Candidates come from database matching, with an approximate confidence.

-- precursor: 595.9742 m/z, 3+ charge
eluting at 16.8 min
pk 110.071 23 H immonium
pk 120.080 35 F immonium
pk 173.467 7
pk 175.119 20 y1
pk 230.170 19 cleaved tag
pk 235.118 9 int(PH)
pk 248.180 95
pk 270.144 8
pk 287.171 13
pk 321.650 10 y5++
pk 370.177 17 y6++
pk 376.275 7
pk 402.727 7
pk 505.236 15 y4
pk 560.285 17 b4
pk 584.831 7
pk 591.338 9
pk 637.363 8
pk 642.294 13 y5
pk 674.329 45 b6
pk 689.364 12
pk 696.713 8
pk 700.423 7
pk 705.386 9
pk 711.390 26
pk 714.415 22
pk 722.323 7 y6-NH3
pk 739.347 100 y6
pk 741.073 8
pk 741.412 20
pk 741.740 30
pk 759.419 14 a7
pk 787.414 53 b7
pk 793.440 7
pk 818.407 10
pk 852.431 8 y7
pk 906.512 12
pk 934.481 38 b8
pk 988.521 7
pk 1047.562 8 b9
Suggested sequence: [TMT6plex]-GASDGGIFIPHSENR (confidence 99%)
Elemental formula: C74[13C]4H121N22[15N]O25 | Monoisotopic mass: 1784.9009 Da | Error: -0.0 ppm | Intensity explained: 57% | Bond coverage: 8 of 14 | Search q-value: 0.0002 | Taxon: Chaetomium thermophilum | Order taken from the database: G1-D4, S12-N14

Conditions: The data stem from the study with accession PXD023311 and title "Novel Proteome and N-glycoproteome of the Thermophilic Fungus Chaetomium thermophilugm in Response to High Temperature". organism=Thermochaetoides thermophila. The digest was prepared with trypsin. Instrument and fragmentation method: Q Exactive Plus, HCD.